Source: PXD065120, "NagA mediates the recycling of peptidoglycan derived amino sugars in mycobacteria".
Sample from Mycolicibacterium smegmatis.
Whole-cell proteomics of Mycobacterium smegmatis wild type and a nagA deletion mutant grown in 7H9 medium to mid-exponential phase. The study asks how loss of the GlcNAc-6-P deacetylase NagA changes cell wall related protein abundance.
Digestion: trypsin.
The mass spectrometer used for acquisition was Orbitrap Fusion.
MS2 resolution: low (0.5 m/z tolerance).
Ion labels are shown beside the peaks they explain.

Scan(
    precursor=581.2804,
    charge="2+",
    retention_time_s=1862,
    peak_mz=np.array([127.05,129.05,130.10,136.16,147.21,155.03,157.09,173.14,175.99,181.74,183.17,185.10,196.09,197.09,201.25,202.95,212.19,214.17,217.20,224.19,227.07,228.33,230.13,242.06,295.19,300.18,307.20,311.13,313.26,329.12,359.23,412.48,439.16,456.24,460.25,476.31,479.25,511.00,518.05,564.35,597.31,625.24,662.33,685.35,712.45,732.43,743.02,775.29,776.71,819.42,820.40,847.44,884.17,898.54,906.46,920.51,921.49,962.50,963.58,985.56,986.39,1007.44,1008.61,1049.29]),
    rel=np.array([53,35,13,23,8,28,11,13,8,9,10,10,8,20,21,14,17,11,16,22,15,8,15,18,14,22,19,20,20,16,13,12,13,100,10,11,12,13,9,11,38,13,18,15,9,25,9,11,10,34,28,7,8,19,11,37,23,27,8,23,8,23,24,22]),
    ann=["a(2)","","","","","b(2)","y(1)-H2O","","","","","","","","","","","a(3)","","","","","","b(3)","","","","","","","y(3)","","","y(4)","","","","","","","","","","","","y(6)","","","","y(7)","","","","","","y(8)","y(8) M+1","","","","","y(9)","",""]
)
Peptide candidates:
* GPSTSFEPPSR	0.99
Elemental formula: C50H76N14O18 | Explained intensity: 32% | Backbone bonds with an ion: 6 of 10 | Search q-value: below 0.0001 | Protein match: MaoC-like dehydratase (MSMEI_5782, I7FLM5) | Protein positions: 156-166 | Measured neutral mass: 1160.546 Da | Residues the ladder does not order: G1-P2, F6-E7, P9-R11